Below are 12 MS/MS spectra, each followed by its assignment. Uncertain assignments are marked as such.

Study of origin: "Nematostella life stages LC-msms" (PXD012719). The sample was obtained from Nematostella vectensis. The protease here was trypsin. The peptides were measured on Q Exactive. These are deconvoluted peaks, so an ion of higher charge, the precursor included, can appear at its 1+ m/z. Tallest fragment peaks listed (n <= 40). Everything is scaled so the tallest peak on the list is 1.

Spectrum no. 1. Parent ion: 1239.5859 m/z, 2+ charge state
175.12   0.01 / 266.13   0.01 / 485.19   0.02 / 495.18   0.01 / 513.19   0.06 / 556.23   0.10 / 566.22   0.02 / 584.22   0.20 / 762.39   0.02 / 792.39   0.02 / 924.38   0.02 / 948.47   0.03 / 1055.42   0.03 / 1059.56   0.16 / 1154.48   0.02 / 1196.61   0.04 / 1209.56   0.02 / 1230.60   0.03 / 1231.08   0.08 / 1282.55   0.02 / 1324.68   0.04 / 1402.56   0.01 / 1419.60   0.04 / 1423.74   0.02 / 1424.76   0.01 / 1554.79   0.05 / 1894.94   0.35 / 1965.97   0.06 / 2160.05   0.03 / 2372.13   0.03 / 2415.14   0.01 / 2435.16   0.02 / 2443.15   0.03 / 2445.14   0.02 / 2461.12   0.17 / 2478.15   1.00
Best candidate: C[Carbamidomethyl]GTH[Carbamidomethyl]APGWMVGAHPTVAQGMVTR
Probability correct: 0.35
Neutral mass: 2477.157 Da
Assigned peaks: 175.12 is y1 | 762.39 is y7 | 1059.56 is y10 | 1196.61 is y11 | 1324.68 is y13 | 1423.74 is y14 | 1554.79 is y15 | 1894.94 is y18 | 1965.97 is y19 | 2160.05 is y20 | 513.19 is b4 | 584.22 is b5 | 924.38 is b8 | 1055.42 is b9 | 1154.48 is b10 | 1282.55 is b12 | 1419.60 is b13 | 495.18 is b4-18 | 566.22 is b5-18 | 485.19 is a4 | 556.23 is a5 | 1231.08 is precursor-17^2+ | 2478.15 is precursor | 266.13 is int(H[Carbamidomethyl]A)

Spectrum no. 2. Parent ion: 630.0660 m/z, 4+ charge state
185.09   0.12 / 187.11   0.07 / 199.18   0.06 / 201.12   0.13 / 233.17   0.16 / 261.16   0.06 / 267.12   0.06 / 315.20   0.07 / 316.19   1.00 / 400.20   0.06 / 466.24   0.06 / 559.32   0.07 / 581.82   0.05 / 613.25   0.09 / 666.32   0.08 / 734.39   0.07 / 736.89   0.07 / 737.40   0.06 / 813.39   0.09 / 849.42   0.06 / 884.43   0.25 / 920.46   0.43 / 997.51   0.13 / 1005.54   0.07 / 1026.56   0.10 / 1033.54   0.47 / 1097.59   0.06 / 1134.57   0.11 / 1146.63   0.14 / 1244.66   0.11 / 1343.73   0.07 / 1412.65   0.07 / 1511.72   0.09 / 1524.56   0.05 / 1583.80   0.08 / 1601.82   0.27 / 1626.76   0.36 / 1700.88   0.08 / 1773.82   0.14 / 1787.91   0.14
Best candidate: QSGGSVDVSVEEVFAHAMKPFPAK
Probability correct: 0.90
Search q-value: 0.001; Protein match: Dolichyl-diphosphooligosaccharide--protein glycosyltransferase subunit 1 (NEMVEDRAFT_v1g241029, A7RVR9); Neutral mass: 2516.235 Da; Peptide ends: one end was not made by the enzyme
Assigned peaks: 315.20 is y3 | 559.32 is y5 | 1026.56 is y9 | 1097.59 is y10 | 1244.66 is y11 | 1343.73 is y12 | 736.89 is y13^2+ | 1601.82 is y14 | 1700.88 is y15 | 1787.91 is y16 | 201.12 is y2-17 | 1583.80 is y14-18

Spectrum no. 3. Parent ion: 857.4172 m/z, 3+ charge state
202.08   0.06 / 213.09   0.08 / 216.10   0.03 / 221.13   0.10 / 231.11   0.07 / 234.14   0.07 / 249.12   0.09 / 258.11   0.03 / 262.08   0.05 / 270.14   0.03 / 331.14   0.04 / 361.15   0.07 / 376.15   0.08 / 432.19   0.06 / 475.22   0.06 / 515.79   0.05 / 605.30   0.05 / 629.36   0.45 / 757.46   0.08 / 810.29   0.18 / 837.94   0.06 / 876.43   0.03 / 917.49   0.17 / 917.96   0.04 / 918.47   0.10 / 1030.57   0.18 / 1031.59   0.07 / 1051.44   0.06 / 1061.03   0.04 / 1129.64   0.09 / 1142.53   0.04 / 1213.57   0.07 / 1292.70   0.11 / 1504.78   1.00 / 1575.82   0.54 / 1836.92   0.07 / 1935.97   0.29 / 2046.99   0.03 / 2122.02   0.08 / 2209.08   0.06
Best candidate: FTNSGQTC[Carbamidomethyl]VAPDYVLC[Carbamidomethyl]KPGIQSK
Probability correct: 0.75
Neutral mass: 2569.230 Da
Assigned peaks: 234.14 is y2 | 629.36 is y6 | 757.46 is y7 | 917.49 is y8 | 1030.57 is y9 | 515.79 is y9^2+ | 1129.64 is y10 | 1292.70 is y11 | 1504.78 is y13 | 1575.82 is y14 | 837.94 is y15^2+ | 917.96 is y16^2+ | 1935.97 is y17 | 1061.03 is y19^2+ | 249.12 is b2 | 2046.99 is y18-17 | 231.11 is b2-18 | 432.19 is b4-18 | 221.13 is a2 | 202.08 is int(NS) | 213.09 is int(PD) | 216.10 is int(TN) | 262.08 is int(TC[Carbamidomethyl]) | 331.14 is int(C[Carbamidomethyl]VA) | 361.15 is int(TC[Carbamidomethyl]V) | 376.15 is int(PDY) | 475.22 is int(PDYV)

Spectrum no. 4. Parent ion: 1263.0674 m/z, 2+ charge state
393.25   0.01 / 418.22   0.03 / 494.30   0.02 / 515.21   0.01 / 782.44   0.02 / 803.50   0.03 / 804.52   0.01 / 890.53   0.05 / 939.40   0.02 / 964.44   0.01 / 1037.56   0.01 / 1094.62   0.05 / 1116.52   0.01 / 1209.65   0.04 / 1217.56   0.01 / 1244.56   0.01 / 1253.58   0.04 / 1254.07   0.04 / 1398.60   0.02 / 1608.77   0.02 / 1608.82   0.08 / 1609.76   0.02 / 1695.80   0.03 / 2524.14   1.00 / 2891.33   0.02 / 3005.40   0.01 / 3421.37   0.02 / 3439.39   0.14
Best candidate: VLQC[Carbamidomethyl]HEDELTQMVSTMSDGWR picked at isotope +3
Probability correct: 0.60
Neutral mass: 2524.120 Da (M+3 peak)
Assigned peaks: 418.22 is y3 | 939.40 is y8 | 1398.60 is y12

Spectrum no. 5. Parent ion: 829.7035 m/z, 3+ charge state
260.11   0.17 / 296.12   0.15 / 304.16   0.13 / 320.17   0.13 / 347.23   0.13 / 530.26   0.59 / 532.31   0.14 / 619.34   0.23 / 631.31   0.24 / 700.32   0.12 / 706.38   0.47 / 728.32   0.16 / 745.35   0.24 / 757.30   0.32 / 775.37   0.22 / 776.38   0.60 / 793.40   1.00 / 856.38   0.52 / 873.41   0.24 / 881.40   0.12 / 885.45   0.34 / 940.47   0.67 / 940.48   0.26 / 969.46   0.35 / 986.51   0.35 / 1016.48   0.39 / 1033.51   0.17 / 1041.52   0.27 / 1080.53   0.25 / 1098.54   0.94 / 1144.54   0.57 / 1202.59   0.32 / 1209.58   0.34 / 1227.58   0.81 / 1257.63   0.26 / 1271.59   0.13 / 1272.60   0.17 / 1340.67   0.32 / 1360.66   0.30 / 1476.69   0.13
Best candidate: C[Pyro-carbamidomethyl]PHELHVLSTNNNDQNTPEER
Probability correct: 0.35
Neutral mass: 2486.089 Da
Assigned peaks: 304.16 is y2 | 530.26 is y4 | 631.31 is y5 | 745.35 is y6 | 873.41 is y7 | 757.30 is b6 | 856.38 is b7 | 969.46 is b8 | 1271.59 is b11 | 728.32 is y6-17 | 1272.60 is b11 iso1

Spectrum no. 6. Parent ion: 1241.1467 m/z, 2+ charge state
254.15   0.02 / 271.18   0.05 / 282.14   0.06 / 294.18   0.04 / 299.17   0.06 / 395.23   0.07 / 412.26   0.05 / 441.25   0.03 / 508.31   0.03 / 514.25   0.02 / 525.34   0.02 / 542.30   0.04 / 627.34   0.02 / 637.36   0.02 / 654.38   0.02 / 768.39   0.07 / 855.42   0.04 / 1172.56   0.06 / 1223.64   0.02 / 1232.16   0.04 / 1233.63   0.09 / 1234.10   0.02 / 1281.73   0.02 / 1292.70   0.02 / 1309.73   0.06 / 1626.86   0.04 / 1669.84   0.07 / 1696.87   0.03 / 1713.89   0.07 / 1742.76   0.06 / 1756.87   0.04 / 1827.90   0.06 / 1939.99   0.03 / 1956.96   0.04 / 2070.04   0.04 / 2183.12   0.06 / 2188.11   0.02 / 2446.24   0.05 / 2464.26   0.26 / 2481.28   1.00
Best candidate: [Carbamidomethyl]-QLIIEASPMRLPGYSPETFFK
Probability correct: 0.30
Neutral mass: 2480.279 Da
Assigned peaks: 294.18 is y2 | 441.25 is y3 | 542.30 is y4 | 768.39 is y6 | 855.42 is y7 | 1172.56 is y10 | 1669.84 is y14 | 1756.87 is y15 | 1827.90 is y16 | 1956.96 is y17 | 2070.04 is y18 | 2183.12 is y19 | 299.17 is b2 | 412.26 is b3 | 525.34 is b4 | 654.38 is b5 | 1309.73 is b11 | 1626.86 is b14 | 1713.89 is b15 | 1939.99 is b17 | 2188.11 is b19 | 282.14 is b2-17 | 395.23 is b3-17 | 508.31 is b4-17 | 637.36 is b5-17 | 1292.70 is b11-17 | 1696.87 is b15-17 | 271.18 is a2 | 1281.73 is a11 | 2481.28 is precursor

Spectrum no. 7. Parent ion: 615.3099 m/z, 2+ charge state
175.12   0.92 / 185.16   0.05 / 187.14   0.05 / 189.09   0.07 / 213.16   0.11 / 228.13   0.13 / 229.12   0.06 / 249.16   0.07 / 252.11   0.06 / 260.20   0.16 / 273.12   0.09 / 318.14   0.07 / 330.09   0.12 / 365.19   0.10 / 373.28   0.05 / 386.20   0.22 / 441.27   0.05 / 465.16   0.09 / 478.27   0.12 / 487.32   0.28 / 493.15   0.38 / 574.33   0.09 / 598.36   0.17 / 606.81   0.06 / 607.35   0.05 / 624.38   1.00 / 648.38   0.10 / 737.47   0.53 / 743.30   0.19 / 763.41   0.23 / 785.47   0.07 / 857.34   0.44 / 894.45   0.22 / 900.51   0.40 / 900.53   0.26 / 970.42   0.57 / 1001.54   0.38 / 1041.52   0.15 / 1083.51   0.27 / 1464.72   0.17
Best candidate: C[Pyro-carbamidomethyl]WYIHNLLK
Probability correct: 0.75
Neutral mass: 1228.605 Da
Assigned peaks: 260.20 is y2 | 373.28 is y3 | 487.32 is y4 | 624.38 is y5 | 737.47 is y6 | 900.53 is y7 | 330.09 is b2 | 493.15 is b3 | 743.30 is b5 | 857.34 is b6 | 970.42 is b7 | 1083.51 is b8 | 465.16 is a3 | 228.13 is int(NL) | 252.11 is int(HN) | 365.19 is int(IHN) | 478.27 is int(IHNL)

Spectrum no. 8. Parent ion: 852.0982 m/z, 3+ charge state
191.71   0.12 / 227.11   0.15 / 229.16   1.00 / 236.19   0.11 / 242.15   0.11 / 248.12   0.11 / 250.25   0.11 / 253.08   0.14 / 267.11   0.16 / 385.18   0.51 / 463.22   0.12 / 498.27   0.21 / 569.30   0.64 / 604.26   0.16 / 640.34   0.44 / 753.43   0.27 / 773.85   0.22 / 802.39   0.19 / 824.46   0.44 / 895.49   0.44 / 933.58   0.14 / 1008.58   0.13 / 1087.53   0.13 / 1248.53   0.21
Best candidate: LDIQQGM[Oxidation]LGDC[Carbamidomethyl]WLLAAIAALTQH
Probability correct: 0.90
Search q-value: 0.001; Protein match: Uncharacterized protein (NEMVEDRAFT_v1g243450, A7S7W7); Neutral mass: 2553.273 Da; Peptide ends: one end was not made by the enzyme
Assigned peaks: 385.18 is y3 | 498.27 is y4 | 569.30 is y5 | 640.34 is y6 | 753.43 is y7 | 824.46 is y8 | 895.49 is y9 | 1008.58 is y10 | 802.39 is b7 | 267.11 is y2-17 | 242.15 is int(IQ)

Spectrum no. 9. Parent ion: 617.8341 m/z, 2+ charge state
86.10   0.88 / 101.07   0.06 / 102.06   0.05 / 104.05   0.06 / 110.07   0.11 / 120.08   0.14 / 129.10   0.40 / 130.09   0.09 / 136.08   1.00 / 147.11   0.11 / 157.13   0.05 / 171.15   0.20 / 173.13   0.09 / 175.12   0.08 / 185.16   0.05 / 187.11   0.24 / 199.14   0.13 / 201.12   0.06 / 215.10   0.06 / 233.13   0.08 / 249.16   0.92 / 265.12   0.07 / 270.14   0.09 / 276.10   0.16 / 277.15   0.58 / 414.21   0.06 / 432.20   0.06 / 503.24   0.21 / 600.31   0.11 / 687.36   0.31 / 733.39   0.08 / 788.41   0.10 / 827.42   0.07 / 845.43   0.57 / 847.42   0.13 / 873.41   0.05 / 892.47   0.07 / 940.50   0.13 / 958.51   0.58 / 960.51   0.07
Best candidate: YLLGTAIARPC[Carbamidomethyl]
Probability correct: 0.99
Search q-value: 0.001; Protein match: Argininosuccinate synthase (NEMVEDRAFT_v1g173898, A7SSL8); Neutral mass: 1233.654 Da; Peptide ends: one end was not made by the enzyme
Assigned peaks: 276.10 is y2 | 432.20 is y3 | 503.24 is y4 | 687.36 is y6 | 788.41 is y7 | 845.43 is y8 | 958.51 is y9 | 277.15 is b2 | 827.42 is y8-18 | 414.21 is y8-18^2+ | 940.50 is y9-18 | 249.16 is a2 | 86.10 is Imm-L/I | 136.08 is Imm-Y

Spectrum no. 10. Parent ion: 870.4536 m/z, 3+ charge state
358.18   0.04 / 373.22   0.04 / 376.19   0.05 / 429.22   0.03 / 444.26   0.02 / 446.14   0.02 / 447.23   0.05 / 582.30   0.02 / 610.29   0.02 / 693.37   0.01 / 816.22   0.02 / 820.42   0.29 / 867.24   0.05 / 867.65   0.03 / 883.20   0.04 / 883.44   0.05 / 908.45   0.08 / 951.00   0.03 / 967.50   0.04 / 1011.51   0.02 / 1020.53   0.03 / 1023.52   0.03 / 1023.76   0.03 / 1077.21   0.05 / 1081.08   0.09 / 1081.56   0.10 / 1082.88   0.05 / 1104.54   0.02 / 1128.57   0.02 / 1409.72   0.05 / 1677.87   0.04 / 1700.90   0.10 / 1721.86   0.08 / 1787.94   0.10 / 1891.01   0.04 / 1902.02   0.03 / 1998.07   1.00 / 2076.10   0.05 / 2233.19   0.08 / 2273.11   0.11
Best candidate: EFVAYPLSGPGGQIAVLPHNKPC[Carbamidomethyl]R picked at isotope +2
Probability correct: 0.90
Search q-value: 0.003; Protein match: Coronin (NEMVEDRAFT_v1g157985, A7RFP3); Neutral mass: 2608.339 Da (M+2 peak)
Assigned peaks: 908.45 is y7 | 1700.90 is y16 | 1787.94 is y17 | 1998.07 is y19 | 1081.08 is y20^2+ | 376.19 is b3 | 447.23 is b4 | 610.29 is b5 | 820.42 is b7 | 358.18 is b3-18 | 429.22 is b4-18 | 582.30 is a5

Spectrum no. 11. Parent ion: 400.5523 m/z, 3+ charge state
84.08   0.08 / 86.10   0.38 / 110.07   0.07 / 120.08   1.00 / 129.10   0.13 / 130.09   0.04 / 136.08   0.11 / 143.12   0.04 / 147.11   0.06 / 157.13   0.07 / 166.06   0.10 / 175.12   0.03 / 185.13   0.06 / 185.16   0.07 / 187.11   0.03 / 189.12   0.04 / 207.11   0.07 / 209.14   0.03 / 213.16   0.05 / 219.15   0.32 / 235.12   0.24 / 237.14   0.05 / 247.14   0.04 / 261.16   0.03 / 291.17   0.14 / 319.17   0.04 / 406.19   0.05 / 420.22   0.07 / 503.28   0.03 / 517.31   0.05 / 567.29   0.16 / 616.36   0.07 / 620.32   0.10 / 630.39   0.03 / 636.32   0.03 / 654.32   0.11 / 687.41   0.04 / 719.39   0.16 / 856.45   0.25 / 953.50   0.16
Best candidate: FVPHVTLDSGK
Probability correct: 0.99
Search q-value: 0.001; Neutral mass: 1198.635 Da; Peptide ends: one end was not made by the enzyme
Assigned peaks: 147.11 is y1 | 291.17 is y3 | 406.19 is y4 | 620.32 is y6 | 719.39 is y7 | 856.45 is y8 | 953.50 is y9 | 247.14 is b2 | 129.10 is y1-18 | 130.09 is y1-17 | 187.11 is y2-17 | 420.22 is y8-17^2+ | 219.15 is a2 | 209.14 is int(HV-28) | 235.12 is int(PH) | 237.14 is int(HV) | 84.08 is Imm-K-17 | 86.10 is Imm-L/I | 110.07 is Imm-H | 120.08 is Imm-F

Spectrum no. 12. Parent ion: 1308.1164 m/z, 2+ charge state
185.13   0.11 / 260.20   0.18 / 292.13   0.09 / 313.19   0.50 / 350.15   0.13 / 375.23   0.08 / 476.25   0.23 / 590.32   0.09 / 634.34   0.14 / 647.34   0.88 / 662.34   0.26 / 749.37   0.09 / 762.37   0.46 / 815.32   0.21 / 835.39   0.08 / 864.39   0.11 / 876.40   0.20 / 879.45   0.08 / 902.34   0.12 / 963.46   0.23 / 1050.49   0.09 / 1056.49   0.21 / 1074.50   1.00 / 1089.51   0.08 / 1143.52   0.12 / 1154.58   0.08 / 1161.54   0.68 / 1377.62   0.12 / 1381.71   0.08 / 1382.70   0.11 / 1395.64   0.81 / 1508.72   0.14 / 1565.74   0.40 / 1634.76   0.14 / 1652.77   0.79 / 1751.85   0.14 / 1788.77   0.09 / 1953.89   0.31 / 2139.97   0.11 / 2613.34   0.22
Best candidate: ALQYWSDVSGLSFSPTNN[Deamidated]GGSADIK
Probability correct: 0.99
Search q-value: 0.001; Protein match: Peptidase metallopeptidase domain-containing protein (NEMVEDRAFT_v1g82725, A7RIQ1); Neutral mass: 2614.218 Da
Assigned peaks: 260.20 is y2 | 375.23 is y3 | 590.32 is y6 | 647.34 is y7 | 762.37 is y8 | 876.40 is y9 | 1074.50 is y11 | 1161.54 is y12 | 1395.64 is y14 | 1508.72 is y15 | 1565.74 is y16 | 1652.77 is y17 | 1751.85 is y18 | 1953.89 is y20 | 2139.97 is y21 | 185.13 is b2 | 313.19 is b3 | 476.25 is b4 | 662.34 is b5 | 749.37 is b6 | 864.39 is b7 | 963.46 is b8 | 1050.49 is b9 | 1056.49 is y11-18 | 1143.52 is y12-18 | 1377.62 is y14-18 | 1634.76 is y17-18 | 1089.51 is b10-18 | 292.13 is int(QY) | 350.15 is int(YW)